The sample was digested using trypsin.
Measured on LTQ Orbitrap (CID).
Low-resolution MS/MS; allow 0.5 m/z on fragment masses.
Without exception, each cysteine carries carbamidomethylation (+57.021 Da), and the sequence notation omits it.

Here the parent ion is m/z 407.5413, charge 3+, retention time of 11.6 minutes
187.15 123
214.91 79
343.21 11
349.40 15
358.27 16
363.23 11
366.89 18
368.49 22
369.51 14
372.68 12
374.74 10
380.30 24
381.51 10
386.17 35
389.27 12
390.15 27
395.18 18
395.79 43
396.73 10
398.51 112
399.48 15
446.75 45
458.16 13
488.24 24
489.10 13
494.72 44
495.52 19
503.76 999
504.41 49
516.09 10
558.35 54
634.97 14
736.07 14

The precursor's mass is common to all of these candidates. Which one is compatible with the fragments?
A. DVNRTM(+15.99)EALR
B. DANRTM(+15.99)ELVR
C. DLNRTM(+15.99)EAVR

DVNRTM(+15.99)EALR, choice A.

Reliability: secure, 99%
Ions assigned: {"187.15": "a2", "214.91": "b2", "368.49": "y6^2", "446.75": "y7^2", "488.24": "y4", "494.72": "y8-H2O^2", "503.76": "y8^2"}